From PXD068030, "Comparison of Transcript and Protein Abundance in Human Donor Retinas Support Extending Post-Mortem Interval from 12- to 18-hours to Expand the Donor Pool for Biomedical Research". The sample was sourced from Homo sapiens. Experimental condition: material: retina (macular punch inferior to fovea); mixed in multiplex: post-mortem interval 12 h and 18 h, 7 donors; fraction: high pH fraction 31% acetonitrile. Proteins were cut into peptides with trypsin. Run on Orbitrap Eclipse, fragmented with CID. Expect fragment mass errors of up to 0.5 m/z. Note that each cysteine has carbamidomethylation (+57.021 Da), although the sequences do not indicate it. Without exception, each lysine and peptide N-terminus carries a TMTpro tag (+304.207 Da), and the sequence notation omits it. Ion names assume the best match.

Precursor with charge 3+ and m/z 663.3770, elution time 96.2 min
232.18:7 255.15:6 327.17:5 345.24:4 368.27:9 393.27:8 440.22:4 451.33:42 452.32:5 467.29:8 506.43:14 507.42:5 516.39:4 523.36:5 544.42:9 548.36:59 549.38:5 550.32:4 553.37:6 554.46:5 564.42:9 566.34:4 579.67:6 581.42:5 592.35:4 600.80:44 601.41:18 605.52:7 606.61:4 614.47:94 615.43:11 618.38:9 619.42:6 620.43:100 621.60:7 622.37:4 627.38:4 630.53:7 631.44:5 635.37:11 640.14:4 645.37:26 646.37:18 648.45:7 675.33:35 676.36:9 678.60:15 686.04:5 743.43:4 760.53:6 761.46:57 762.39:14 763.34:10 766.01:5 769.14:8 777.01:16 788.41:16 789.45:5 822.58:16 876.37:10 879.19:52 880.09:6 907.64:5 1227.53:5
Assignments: y2 +GR (232.18), y3 +I (345.24), y5 +CI (618.38), y6 +G (675.33), y7 +I (788.41), y8++ +L (451.33), y11 +PND (1227.53), y11++ (614.47), b4 (761.46), b7++ +PND (544.42), b8++ +L (600.80), b10++ +IG (686.04), b11++ +C (766.01), b12++ +I (822.58), b13++ +I (879.19), b14++ +G (907.64), y3-H2O (327.17), y4-H2O (440.22), b4-H2O (743.43), a3 (620.43), y6 isotope (676.36), b4 isotope (762.39), y7 isotope (789.45)
Candidate sequences:
#1 ELTIPNDLIGCIIGR (high, 99%)
Formula: C81[13C]7H151N21[15N]2O26S | Calculated mass: 1987.1097 Da | Matched intensity: 59% | Backbone bonds with an ion: 9 of 14 | Observed mass: 1987.109 Da | Cleavage: one end was not made by the enzyme